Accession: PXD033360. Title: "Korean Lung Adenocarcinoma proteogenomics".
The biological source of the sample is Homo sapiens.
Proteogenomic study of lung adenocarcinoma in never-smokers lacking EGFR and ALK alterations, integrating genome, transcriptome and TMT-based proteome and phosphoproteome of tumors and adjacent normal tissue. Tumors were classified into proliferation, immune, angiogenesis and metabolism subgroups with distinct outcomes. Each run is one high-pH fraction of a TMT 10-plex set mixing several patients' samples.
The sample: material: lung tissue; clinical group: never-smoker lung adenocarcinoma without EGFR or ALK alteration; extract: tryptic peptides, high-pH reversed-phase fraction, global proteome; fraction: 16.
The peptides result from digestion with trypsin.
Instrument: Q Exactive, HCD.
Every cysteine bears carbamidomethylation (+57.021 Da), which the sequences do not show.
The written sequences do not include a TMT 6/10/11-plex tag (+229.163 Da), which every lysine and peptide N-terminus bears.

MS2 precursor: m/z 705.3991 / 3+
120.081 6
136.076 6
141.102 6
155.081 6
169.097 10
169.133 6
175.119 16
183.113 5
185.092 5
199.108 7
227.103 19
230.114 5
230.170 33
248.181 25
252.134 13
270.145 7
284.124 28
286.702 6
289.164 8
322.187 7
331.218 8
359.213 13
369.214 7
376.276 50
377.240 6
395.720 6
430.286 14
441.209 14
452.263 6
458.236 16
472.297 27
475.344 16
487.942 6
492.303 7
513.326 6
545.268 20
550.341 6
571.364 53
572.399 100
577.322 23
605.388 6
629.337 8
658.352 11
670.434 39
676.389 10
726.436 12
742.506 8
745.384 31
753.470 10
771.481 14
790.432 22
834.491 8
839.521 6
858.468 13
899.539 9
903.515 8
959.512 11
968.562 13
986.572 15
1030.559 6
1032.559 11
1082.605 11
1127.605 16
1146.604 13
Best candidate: TVM[+15.9949]VNIENPEGIPVK
ID confidence: confident
Not ruled out: -
Mods: oxidation on M3
Elemental formula: C88[13C]8H162N20[15N]2O28S
Theoretical neutral mass: 2113.1859 Da
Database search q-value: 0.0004
Observed mass: 2113.175 Da
Order not shown by the fragments: P9-E10, G11-I12
Matched peaks: 376.276 is y1; 475.344 is y2; 572.399 is y3; 286.702 is y3++; 742.506 is y5; 331.218 is b1; 430.286 is b2; 577.322 is b3; 676.389 is b4; 790.432 is b5; 903.515 is b6; 1032.559 is b7; 1146.604 is b8; 513.326 is b3-CH4SO; 726.436 is b5-CH4SO; 839.521 is b6-CH4SO; 968.562 is b7-CH4SO; 1082.605 is b8-CH4SO; 284.124 is internal PEG; 230.170 is intact tag